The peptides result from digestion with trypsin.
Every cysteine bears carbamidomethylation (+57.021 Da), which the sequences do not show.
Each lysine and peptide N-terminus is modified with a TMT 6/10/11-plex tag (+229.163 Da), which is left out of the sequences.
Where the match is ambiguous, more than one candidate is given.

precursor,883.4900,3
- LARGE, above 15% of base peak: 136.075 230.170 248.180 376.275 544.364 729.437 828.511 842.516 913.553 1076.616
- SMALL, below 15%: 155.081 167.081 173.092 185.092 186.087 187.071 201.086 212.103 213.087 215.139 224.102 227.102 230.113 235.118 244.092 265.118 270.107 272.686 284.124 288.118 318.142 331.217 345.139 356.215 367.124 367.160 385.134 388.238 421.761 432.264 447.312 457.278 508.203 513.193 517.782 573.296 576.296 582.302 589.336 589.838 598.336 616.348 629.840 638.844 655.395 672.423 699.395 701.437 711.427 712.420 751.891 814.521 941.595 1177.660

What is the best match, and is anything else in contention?
TTPSIIAYTQDGETLVGQPAK (prob. 99%)

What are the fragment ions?
y3 544.364; b5 729.437; b7 913.553; y1 376.275; b6 842.516; intact tag 230.170; b8 1076.616; immonium Y 136.075; y6 828.511; b2 432.264; b4 616.348; a5 701.437; internal TQD 345.139; y2 447.312; internal TQ 230.113; y4-NH3 655.395; y5-NH3 712.420; b9 1177.660; b5-H2O 711.427; b4-H2O 598.336; internal TL 215.139; b1 331.217; internal GET-H2O 270.107; internal YT 265.118; internal QD 244.092; y4 672.423; internal PS-H2O 167.081; y3++ 272.686; a6 814.521; internal GQ 186.087; internal PS 185.092; y7 941.595; internal GET 288.118; internal GE 187.071; internal TQ-H2O 212.103; internal YTQD 508.203

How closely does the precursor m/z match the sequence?
The error is +0.3 ppm relative to the theoretical m/z of 883.4898.